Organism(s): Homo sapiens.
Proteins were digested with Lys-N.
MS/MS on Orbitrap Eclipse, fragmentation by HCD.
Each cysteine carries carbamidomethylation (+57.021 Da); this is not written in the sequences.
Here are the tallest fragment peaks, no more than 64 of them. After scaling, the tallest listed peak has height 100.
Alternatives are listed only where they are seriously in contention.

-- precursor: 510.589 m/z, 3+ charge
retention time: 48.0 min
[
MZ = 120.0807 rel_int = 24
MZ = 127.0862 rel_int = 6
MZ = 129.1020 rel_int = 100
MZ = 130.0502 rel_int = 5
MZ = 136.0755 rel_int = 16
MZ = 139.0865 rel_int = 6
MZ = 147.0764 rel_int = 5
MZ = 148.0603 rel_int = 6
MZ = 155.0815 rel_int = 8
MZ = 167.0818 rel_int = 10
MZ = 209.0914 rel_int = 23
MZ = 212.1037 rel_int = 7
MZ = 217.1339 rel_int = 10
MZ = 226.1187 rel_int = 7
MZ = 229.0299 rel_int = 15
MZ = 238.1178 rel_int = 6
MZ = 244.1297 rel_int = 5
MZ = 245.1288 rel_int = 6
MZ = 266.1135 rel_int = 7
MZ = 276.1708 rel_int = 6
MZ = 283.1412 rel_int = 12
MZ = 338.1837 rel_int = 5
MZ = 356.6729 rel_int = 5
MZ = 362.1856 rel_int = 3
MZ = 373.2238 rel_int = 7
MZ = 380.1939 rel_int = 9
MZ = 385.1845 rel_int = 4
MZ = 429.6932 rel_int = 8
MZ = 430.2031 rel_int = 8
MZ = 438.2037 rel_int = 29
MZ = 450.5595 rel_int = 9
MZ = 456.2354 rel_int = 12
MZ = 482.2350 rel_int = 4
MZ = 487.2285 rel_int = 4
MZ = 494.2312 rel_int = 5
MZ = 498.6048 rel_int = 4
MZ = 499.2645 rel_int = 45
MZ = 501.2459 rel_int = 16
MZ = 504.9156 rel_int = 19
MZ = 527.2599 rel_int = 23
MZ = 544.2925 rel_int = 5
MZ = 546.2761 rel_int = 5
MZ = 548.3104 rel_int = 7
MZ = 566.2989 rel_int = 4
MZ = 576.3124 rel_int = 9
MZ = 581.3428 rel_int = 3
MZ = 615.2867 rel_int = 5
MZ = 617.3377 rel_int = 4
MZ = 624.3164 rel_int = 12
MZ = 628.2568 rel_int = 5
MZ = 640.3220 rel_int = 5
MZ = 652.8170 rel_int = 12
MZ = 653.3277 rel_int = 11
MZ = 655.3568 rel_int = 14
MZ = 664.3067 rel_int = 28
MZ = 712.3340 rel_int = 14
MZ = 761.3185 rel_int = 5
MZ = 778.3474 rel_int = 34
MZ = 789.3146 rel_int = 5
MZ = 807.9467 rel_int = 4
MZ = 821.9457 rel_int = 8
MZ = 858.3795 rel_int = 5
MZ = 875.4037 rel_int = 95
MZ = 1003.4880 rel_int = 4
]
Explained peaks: 338.1837 is y2 +RY, 501.2459 is y3 +Y, 664.3067 is y4 +Y, 778.3474 is y5 +N, 875.4037 is y6 +P, 438.2037 is y6^2+, 1003.4880 is y7 +K, 624.3164 is y9^2+ +PF, 652.8170 is y10^2+ +G, 226.1187 is b2 +KN[Ammonia-loss], 283.1412 is b3 +G, 380.1939 is b4 +P, 527.2599 is b5 +F, 655.3568 is b6 +K, 761.3185 is y5-17, 858.3795 is y6-17, 429.6932 is y6-17^2+, 209.0914 is b2-17, 266.1135 is b3-17, 362.1856 is b4-18, 499.2645 is a5, 504.9156 is precursor-17^3+, 127.0862 is int(GP-28), 155.0815 is int(GP), 212.1037 is int(PN), 217.1339 is int(PF-28), 245.1288 is int(PF), 276.1708 is int(FK), 373.2238 is int(PFK), 120.0807 is imm F, 136.0755 is imm Y
What it could be:
- KN[Ammonia-loss]GPFKPNYYRY (confidence 75%)
Observed mass: 1528.745 Da